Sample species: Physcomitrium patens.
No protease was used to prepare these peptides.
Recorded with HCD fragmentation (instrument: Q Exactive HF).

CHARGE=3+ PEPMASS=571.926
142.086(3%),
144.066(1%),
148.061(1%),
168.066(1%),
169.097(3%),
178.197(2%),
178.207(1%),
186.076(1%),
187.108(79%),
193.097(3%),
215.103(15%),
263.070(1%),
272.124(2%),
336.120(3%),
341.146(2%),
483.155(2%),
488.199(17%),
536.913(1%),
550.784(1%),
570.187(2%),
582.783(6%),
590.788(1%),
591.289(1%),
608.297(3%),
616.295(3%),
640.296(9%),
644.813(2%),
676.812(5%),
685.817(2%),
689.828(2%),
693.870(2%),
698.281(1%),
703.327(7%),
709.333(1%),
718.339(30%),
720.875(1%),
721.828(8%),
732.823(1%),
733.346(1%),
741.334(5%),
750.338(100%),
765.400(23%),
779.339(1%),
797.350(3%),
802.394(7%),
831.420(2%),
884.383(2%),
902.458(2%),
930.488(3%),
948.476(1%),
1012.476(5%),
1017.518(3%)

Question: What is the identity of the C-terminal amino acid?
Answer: The residue is glutamate (E).

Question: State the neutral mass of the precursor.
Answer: 1712.756 Da, i.e. (m/z − 1.00728) × 3.

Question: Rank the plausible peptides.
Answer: {"DVGYDM[Oxidation]SKVSKPAGDE": 0.99}

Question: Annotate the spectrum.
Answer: 148.061: y1; 169.097: int PA; 187.108: a2; 215.103: b2; 263.070: int DM[Oxidation]; 272.124: b3; 336.120: int GYD; 341.146: int PAGD; 483.155: int GYDM[Oxidation]; 488.199: y5; 550.784: y11-CH4SO++; 582.783: y11++; 608.297: y12-CH4SO++; 616.295: y6; 640.296: y12++; 689.828: y13-CH4SO++; 703.327: y7; 718.339: y14-CH4SO++; 721.828: y13++; 741.334: y14-H2O++; 750.338: y14++; 802.394: y8; 930.488: y9; 1017.518: y10

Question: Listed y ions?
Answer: y1, y5, y6, y7, y8, y9, y10, y11, y12, y13 and y14.